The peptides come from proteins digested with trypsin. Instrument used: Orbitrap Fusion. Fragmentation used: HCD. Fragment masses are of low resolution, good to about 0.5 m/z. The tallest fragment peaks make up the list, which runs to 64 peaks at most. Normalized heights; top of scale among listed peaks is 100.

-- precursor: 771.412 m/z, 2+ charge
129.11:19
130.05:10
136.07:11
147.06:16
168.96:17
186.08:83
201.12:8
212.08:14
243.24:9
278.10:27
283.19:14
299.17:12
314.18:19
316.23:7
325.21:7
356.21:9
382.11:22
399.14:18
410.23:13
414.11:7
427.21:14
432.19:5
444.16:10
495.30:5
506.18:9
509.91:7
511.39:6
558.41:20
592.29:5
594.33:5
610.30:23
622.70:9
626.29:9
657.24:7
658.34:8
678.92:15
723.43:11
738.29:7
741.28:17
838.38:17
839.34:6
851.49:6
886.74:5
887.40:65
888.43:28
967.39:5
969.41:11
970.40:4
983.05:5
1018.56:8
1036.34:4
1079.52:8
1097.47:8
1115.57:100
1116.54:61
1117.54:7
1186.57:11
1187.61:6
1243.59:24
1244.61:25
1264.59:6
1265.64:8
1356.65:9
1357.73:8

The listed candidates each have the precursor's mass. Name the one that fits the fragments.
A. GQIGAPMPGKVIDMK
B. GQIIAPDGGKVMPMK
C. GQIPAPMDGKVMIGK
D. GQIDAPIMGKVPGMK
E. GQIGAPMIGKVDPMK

GQIGAPMPGKVIDMK, choice A. Counting the matched b and y ions gives 20 for A, 11 for B, 7 for C, 12 for D and 18 for E.

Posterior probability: 99%
What each peak is:
mz,ion
1115.57,y10
186.08,b2
887.40,y8
1116.54,y10 13C
888.43,y8 13C
278.10,y2
1243.59,y12
558.41,y10++
129.11,y1-H2O
399.14,a5
168.96,b2-NH3
147.06,y1
678.92,y13++
427.21,b5
410.23,b5-NH3
299.17,b3
1186.57,y11
444.16,y8++
1356.65,y13
356.21,b4
506.18,y4
1097.47,y10-H2O
1357.73,y13 13C
1264.59,b13
1187.61,y11 13C